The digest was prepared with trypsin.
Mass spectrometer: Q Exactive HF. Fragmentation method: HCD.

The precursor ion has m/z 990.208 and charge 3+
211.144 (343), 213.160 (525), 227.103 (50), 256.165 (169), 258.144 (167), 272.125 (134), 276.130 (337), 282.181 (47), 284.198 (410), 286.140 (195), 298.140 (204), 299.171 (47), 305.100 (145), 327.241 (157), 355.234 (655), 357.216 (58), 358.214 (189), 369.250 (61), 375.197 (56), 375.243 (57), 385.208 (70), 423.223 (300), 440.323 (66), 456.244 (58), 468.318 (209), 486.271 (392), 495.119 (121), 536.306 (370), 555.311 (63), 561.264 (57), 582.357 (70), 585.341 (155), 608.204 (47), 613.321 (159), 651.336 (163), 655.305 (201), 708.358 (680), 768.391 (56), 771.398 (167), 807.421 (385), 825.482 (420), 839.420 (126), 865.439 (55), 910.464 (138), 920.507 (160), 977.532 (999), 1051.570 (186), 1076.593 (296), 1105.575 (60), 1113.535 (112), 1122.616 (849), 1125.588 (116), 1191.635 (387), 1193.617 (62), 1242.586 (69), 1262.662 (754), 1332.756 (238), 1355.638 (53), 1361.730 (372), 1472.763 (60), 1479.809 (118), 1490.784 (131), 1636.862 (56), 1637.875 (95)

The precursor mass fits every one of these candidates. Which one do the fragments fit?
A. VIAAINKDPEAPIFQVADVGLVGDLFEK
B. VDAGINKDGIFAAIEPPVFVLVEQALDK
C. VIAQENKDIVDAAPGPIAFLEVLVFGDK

A fits best.

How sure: confident, 99%
Interpreted peaks: y3 +FEK (423.223) | y4 +L (536.306) | y5 +D (651.336) | y6 +G (708.358) | y7 +V (807.421) | y8 +L (920.507) | y9 +G (977.532) | y10 +V (1076.593) | y11 +D (1191.635) | y12 +A (1262.662) | y13 +V (1361.730) | y15 +FQ (1636.862) | b2 +VI (213.160) | b3 +A (284.198) | b4 +A (355.234) | b5 +I (468.318) | b6 +N (582.357) | b8 +KD (825.482) | b10 +PE (1051.570) | b11 +A (1122.616) | b13 +PI (1332.756) | b14 +F (1479.809) | y2-H2O (258.144) | y14-NH3 (1472.763) | b11-NH3 (1105.575) | a4 (327.241) | a5 (440.323) | int PI (211.144) | int PE (227.103) | int IAA (256.165) | int DVG (272.125) | int API (282.181) | int VAD (286.140) | int PEA (298.140) | int AIN (299.171) | int PIF (358.214) | int IAAI (369.250) | int VADV (385.208) | int PIFQ (486.271) | int PIFQV (585.341) | y15 M+1 (1637.875)